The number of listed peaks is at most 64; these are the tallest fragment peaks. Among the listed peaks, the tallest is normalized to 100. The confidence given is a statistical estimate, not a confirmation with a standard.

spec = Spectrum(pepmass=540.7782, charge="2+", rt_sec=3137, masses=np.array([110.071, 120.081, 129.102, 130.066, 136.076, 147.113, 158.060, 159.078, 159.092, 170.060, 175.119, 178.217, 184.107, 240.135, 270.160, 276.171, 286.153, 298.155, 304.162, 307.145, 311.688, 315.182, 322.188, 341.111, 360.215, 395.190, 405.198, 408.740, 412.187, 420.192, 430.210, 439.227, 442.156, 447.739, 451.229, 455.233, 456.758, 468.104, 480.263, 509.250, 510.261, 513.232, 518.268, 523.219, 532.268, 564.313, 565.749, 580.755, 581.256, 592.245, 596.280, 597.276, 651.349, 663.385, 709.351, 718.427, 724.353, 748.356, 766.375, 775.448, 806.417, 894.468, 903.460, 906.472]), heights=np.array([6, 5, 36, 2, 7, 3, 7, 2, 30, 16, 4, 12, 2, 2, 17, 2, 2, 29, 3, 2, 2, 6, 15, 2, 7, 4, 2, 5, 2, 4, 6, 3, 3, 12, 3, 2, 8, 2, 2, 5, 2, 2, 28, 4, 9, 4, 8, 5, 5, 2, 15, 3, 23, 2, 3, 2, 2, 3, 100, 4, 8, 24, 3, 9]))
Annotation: y6 766.375 | imm(W) 159.092 | b2-NH3 298.155 | y7 894.468 | y5 651.349 | y2 322.188 | y7++ 447.739 | precursor-NH3++ 532.268 | b3 430.210 | b2 315.182 | imm(F) 120.081 | y1 175.119 | y4 564.313 | y7-NH3++ 439.227 | y3 451.229
First choice: WKDSLEFR [firm]
Theoretical neutral mass: 1079.5400 Da
Intensity explained: 49%
Cleavages seen: 7 of 7
Neutral mass: 1079.542 Da
Residues the ladder does not order: none

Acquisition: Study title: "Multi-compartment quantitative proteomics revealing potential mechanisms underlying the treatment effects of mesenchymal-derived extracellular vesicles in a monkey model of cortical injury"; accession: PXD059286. The analysed material came from Macaca mulatta. High Select depletion of abundant plasma proteins, detergent-cocktail extraction, precipitation and on-pellet trypsin digestion (SEPOD); nano-LC on 65 cm CSH C18 column, 180 min gradient, Orbitrap Fusion Lumos DDA, 240k MS1, HCD MS2 in Orbitrap. Experimental condition: material: depleted plasma; health: cortical injury of primary motor cortex; time: 14 days after injury (before second infusion). Enzyme: trypsin. Setup: Orbitrap Fusion Lumos, HCD.